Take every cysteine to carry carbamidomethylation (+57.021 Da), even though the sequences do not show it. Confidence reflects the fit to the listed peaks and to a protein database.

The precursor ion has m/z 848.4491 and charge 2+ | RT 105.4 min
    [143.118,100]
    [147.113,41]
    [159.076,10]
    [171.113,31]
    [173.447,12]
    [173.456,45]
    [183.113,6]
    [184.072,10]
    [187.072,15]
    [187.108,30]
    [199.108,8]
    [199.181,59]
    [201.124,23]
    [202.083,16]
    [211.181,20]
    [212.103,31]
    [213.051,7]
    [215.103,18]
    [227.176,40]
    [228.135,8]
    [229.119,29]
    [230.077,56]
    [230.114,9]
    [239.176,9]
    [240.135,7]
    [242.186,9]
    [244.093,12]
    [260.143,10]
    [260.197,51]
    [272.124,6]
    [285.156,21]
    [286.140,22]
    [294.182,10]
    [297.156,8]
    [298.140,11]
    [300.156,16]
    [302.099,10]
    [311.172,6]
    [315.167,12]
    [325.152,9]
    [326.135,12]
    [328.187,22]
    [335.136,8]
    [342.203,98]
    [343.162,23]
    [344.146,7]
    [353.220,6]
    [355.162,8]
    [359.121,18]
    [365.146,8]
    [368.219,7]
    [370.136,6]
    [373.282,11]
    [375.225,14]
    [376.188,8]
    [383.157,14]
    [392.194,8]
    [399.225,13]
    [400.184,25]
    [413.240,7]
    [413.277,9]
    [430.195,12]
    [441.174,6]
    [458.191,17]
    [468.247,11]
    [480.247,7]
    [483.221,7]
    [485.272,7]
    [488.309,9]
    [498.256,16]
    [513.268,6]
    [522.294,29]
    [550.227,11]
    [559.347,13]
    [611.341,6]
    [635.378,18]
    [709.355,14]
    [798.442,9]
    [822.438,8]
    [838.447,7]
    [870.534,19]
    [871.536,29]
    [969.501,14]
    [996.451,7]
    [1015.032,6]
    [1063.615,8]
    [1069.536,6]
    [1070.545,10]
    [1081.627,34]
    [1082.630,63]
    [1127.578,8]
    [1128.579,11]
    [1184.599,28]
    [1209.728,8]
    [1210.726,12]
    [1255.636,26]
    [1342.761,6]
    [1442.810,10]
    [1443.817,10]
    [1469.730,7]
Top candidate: ILDVAGGTGNYLFDIK
Conf.: 99%
Molecular formula: C78H122N18O24
Mass error: -2.5 ppm
Intensity explained: 34%
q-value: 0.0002
From protein: Hydrolase, alpha/beta domain protein (HMPREF0397_0645, D5RBR0)
Measured neutral mass: 1694.884 Da
Stretches of unproven order: G9-N10
Marked peaks:
  147.113 y1
  260.197 y2
  375.225 y3
  522.294 y4
  635.378 y5
  798.442 y6
  969.501 y8
  1070.545 y9
  1127.578 y10
  1184.599 y11
  1255.636 y12
  1469.730 y14
  227.176 b2
  342.203 b3
  242.186 y2-H2O
  199.181 a2
  228.135 internal VAG
  285.156 internal VAGG
  286.140 internal DVA
  328.187 internal LDV
  335.136 internal GNY
  343.162 internal DVAG
  376.188 internal LFD
  399.225 internal LDVA

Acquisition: The biological source of the sample is Fusobacterium nucleatum subsp. nucleatum ATCC 23726. Sample details: strain: ATCC 23726; material: cells; genome: NZ_CP028109.1. Digestion enzyme: trypsin. Spectra were acquired by HCD fragmentation; the instrument was Orbitrap Fusion.